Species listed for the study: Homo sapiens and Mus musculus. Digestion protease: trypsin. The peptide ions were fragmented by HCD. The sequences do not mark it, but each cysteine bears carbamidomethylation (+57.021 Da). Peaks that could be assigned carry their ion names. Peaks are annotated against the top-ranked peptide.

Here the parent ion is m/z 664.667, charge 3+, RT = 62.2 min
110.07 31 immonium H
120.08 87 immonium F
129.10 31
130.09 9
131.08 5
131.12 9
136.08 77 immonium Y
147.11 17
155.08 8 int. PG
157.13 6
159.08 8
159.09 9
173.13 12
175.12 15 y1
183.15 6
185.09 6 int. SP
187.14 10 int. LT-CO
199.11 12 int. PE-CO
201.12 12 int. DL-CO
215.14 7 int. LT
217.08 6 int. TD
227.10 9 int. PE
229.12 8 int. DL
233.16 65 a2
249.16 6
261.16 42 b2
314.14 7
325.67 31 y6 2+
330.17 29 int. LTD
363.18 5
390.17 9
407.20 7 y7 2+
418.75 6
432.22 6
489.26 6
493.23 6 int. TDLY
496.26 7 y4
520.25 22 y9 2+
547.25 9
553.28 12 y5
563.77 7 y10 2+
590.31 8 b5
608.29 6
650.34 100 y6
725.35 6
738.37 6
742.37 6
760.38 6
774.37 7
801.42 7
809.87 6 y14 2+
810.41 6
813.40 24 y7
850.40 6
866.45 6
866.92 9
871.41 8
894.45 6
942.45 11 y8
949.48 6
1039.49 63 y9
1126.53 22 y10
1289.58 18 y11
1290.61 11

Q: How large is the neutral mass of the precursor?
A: 1990.979 Da, where the mass equals 3 times (m/z − 1.00728).

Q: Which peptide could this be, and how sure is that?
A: LFLTDLYSPEYPGPSHR (0.99)

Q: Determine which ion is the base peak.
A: m/z 650.34 is y6: the last 6 residues (PGPSHR), charge 1+.

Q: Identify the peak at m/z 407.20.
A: The peak at m/z 407.20 belongs to y7 2+, i.e. the last 7 residues (YPGPSHR), charge 2+.